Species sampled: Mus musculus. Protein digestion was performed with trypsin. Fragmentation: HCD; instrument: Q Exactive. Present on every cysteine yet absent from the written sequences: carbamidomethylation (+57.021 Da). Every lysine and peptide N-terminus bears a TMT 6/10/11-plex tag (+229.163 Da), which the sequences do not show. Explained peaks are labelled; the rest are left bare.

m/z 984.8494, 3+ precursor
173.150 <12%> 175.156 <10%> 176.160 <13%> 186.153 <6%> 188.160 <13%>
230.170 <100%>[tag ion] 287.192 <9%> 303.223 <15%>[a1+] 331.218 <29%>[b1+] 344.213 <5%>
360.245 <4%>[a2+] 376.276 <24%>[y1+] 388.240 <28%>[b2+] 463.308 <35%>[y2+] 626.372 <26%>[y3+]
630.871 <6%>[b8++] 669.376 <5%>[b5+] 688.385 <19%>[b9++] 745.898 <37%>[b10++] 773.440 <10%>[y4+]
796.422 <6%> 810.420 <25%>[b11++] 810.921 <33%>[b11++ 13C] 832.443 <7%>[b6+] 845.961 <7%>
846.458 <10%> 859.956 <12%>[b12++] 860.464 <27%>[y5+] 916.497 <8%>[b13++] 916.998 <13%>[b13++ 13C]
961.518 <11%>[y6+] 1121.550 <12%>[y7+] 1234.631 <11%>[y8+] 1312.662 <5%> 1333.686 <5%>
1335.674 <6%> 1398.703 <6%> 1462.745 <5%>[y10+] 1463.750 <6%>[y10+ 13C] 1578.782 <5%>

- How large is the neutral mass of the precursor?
  With 1.00728 as the proton mass, (m/z − 1.00728) × 3 = 2951.526 Da.

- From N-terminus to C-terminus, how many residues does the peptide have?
  It has 20 residues.

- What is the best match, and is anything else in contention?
  TGPPSYAKDDEVICTSFYSK - firm, 99%

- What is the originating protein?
  Laminin subunit alpha-2 (Lama2, Q60675), residues 182 to 201.

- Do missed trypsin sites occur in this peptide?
  Cleavage was missed after K8, for a total of 1.

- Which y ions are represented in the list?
  y1, y2, y3, y4, y5, y6, y7, y8 and y10.